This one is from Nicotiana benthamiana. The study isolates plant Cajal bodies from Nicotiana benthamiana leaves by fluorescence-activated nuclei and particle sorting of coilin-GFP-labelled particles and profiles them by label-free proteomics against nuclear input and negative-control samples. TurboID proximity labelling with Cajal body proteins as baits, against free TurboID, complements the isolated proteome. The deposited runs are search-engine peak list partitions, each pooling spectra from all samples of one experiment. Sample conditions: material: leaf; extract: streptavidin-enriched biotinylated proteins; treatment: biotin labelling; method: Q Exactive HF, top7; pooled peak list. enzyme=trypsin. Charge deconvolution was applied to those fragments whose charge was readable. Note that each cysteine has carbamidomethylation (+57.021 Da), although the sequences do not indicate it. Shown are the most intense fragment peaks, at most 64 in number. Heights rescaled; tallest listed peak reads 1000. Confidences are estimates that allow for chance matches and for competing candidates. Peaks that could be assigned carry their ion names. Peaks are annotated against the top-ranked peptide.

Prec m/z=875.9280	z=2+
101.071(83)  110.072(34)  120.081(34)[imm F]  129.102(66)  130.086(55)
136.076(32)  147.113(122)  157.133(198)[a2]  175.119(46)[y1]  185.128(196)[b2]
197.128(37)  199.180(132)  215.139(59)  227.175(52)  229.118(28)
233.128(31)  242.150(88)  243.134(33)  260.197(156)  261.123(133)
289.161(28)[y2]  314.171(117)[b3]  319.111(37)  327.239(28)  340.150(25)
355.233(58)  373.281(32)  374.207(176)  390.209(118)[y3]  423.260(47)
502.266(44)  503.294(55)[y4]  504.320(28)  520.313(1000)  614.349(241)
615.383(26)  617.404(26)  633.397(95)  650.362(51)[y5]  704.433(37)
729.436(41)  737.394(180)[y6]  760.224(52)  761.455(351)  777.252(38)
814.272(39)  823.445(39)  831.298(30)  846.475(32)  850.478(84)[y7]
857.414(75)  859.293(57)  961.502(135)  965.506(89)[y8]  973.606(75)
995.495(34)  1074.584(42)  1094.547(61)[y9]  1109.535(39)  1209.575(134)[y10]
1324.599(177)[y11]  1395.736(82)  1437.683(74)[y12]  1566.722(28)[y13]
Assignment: AIELDDEDISFITNR
Probability: 99%
Other contenders: none close
PTMs: none
Monoisotopic mass: 1749.8421 Da
Cleavages seen: 13 of 14
Observed mass: 1749.841 Da
Order taken from the database: A1-I2